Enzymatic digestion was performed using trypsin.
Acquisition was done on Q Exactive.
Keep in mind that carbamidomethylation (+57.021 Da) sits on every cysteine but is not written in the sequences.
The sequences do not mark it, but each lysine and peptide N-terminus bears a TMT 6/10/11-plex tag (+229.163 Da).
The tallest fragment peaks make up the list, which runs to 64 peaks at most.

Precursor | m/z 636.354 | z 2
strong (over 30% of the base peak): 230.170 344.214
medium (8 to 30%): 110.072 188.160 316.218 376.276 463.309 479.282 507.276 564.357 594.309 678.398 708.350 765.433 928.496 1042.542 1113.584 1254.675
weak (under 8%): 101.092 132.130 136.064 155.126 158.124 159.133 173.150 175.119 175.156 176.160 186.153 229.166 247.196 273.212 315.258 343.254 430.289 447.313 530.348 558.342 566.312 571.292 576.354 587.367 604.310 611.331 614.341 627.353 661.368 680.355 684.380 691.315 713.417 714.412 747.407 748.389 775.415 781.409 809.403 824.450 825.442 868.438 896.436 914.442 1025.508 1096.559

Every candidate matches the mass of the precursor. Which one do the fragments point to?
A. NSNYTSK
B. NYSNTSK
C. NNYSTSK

Result: B, NYSNTSK. Compare the matched b and y ions: 8 for A, 12 for B and 8 for C.

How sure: firm
Assignments:
230.170,whole tag
316.218,a1
344.214,b1
376.276,y1
463.309,y2
479.282,a2
507.276,b2
564.357,y3
566.312,a3
594.309,b3
627.353,parent-H2O²⁺
661.368,y4-NH3
678.398,y4
680.355,a4
708.350,b4
765.433,y5
781.409,a5
809.403,b5
868.438,a6
896.436,b6
928.496,y6